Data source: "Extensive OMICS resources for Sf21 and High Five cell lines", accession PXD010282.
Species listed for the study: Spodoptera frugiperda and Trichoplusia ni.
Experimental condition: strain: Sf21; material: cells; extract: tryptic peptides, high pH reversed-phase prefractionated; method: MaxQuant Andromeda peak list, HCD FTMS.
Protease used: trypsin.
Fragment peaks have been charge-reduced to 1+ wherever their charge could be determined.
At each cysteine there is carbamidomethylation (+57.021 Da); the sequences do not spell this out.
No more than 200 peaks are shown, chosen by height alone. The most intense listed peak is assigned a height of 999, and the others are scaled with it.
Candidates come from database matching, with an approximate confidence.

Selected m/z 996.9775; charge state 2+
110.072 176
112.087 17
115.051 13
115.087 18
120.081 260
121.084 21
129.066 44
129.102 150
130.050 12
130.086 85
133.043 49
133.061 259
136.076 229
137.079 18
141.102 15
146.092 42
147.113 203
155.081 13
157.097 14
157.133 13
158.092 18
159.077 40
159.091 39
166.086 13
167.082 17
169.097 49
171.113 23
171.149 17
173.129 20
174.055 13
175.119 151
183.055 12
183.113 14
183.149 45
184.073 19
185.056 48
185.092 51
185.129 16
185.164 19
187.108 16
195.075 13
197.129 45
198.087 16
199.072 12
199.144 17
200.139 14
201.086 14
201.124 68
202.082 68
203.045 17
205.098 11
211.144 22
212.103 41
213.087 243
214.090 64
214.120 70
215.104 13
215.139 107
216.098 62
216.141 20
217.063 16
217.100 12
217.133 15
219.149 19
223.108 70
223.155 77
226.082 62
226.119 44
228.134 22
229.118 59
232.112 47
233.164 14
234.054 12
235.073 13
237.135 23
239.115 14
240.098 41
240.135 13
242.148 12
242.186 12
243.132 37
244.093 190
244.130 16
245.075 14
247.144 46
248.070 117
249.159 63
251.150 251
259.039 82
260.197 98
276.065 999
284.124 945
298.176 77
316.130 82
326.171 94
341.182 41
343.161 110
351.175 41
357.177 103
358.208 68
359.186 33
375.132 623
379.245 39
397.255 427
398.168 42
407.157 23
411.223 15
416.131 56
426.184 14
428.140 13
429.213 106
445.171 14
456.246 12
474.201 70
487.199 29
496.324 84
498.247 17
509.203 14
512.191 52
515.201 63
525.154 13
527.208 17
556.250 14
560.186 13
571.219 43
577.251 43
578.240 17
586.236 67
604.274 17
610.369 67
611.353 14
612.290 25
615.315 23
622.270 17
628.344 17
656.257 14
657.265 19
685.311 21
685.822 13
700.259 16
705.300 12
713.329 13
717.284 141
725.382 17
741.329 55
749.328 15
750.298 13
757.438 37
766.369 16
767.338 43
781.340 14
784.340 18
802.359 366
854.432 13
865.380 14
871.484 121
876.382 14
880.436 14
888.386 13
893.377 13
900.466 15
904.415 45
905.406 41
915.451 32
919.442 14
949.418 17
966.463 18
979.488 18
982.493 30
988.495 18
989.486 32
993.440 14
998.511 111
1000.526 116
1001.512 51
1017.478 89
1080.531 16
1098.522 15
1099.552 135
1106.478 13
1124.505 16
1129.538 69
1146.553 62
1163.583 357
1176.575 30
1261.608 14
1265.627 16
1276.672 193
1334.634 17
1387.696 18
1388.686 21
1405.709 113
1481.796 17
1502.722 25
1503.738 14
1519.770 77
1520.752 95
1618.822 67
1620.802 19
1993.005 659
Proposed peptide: DCVVNELYENFNVHLK
Assignment confidence: 0.99
Elemental formula: C88H133N23O28S; Mass error: -0.3 ppm; Explained intensity: 48%; Bond coverage: 14 of 15; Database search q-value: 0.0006; Residues whose order the peaks leave open: D1-C2
Peak identities:
110.072 → imm H
120.081 → imm F
121.084 → imm F M+1
129.102 → y(1)-H2O+
130.086 → y(1)-NH3+
133.043 → imm C(cam)
136.076 → imm Y
137.079 → imm Y M+1
147.113 → y(1)+
171.149 → internal-VV-CO
199.144 → internal-VV
214.120 → internal-VN
215.139 → internal-EL-CO
216.098 → internal-NE-CO
216.141 → internal-EL-CO M+1
217.100 → internal-NE-CO M+1
223.155 → internal-HL-CO
226.082 → internal-NE-H2O
237.135 → internal-VH
242.186 → y(2)-H2O+
243.132 → internal-EL
244.093 → internal-NE
248.070 → a(2)+
251.150 → internal-HL
260.197 → y(2)+
276.065 → b(2)+
343.161 → internal-VNE
351.175 → internal-NVH
357.177 → internal-NEL
375.132 → b(3)+
379.245 → y(3)-H2O+
397.255 → y(3)+
407.157 → internal-YEN
456.246 → internal-VNEL
474.201 → b(4)+
496.324 → y(4)+
498.247 → internal-FNVH
571.219 → b(5)-NH3+
610.369 → y(5)+
700.259 → b(6)-NH3+
717.284 → b(6)+
757.438 → y(6)+
871.484 → y(7)+
993.440 → b(8)+
1000.526 → y(8)+
1146.553 → y(9)-NH3+
1163.583 → y(9)+
1276.672 → y(10)+
1387.696 → y(11)-H2O+
1388.686 → y(11)-NH3+
1405.709 → y(11)+
1502.722 → y(12)-NH3+
1503.738 → y(12)-NH3+ M+1
1519.770 → y(12)+
1618.822 → y(13)+